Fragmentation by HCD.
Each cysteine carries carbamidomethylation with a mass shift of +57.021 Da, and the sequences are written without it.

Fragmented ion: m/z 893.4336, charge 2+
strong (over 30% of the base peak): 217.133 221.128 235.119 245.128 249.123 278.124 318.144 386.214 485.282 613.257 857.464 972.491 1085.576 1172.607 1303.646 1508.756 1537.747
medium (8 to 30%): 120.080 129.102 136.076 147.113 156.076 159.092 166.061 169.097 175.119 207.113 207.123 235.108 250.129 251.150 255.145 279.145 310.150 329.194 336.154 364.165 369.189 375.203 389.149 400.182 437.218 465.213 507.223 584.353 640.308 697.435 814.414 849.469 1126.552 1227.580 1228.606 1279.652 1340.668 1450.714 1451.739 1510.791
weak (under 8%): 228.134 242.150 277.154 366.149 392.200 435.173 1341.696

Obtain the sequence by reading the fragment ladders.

Precursor m/z = 893.4336, charge = 2+, neutral mass = 1784.853 Da.

Stepping through the y ions from the C-terminus, beginning from water plus a proton (19.018):
y1 175.119: +156.101 = R
y3 329.194: +154.075 = tentatively G + P, order unknown
y4 386.214: +57.020 = G
y5 485.282: +99.068 = V
y6 584.353: +99.071 = V
y7 697.435: +113.082 = L/I
y8 857.464: +160.029 = C(+57.02)
y9 972.491: +115.027 = D
y10 1085.576: +113.085 = L/I
y11 1172.607: +87.031 = S
y12 1303.646: +131.039 = M
y13 1450.714: +147.068 = F
y14 1537.747: +87.033 = S
Beyond the last y ion, up to the whole peptide (MH+): 248.11 = tentatively F + T, order unknown

The b-ion series, read from the N-terminus, with a start of 1.007 (one proton):
b2 249.123: +248.116 = tentatively F + T, order unknown
b3 336.154: +87.031 = S

That gives [248.116]SFMSLDCLVVG[154.075]R; these steps do not settle the rest. Mass does not tell L from I, so L stands for either.

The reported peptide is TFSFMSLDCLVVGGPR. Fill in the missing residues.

The gap of 248.116 is TF, calculated 248.116.
The gap of 154.075 is GP, calculated 154.074.
Whole peptide: calculated 1784.859 Da, measured 1784.853.

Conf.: 0.99
Assigned peaks: {"1172.607": "y11", "221.128": "a2", "972.491": "y9", "1303.646": "y12", "857.464": "y8", "249.123": "b2", "318.144": "b3-H2O", "1085.576": "y10", "386.214": "y4", "1537.747": "y14", "485.282": "y5", "175.119": "y1", "235.108": "int FS", "336.154": "b3", "120.080": "immonium F", "207.113": "int FS-CO", "1450.714": "y13", "465.213": "b4-H2O", "584.353": "y6", "697.435": "y7", "389.149": "int LDC", "255.145": "y2-NH3", "329.194": "y3", "369.189": "y4-NH3", "366.149": "int SFM"}